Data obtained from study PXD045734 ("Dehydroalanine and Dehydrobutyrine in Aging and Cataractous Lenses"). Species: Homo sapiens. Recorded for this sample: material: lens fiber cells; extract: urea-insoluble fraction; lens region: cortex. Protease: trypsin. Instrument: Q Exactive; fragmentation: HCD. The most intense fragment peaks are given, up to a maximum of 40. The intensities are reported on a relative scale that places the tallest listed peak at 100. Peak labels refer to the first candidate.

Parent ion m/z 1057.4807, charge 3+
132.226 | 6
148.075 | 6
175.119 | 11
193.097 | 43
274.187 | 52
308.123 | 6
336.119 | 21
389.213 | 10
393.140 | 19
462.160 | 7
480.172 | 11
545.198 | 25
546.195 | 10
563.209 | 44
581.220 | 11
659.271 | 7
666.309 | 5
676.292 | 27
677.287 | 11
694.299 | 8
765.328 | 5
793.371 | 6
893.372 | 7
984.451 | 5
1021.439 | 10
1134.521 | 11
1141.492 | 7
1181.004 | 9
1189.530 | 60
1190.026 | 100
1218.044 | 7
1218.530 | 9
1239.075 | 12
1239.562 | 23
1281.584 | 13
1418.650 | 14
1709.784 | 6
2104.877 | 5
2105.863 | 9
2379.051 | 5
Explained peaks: 175.119 y1 +R, 274.187 y2 +V, 389.213 y3 +D, 765.328 y6 +C(+57.02)TD, 893.372 y7 +Q, 1021.439 y8 +Q, 1134.521 y9 +I, 1281.584 y10 +F, 1418.650 y11 +H, 1709.784 y13 +YQ, 1189.530 y20^2, 1239.075 y21^2 +V, 336.119 b2 +(+57.02)-YD, 393.140 b3 +G, 480.172 b4 +S, 581.220 b5 +T, 694.299 b6 +I, 793.371 b7 +V, 1181.004 y20-NH3^2, 462.160 b4-H2O, 563.209 b5-H2O, 676.292 b6-H2O, 193.097 a1, 308.123 a2, 666.309 a6, 1190.026 y20^2 iso1
Candidates:
1. (+57.02)-YDGSTIVPGEQGAEYQHFIQQC(+57.02)TDDVR (0.75)
Neutral mass: 3169.420 Da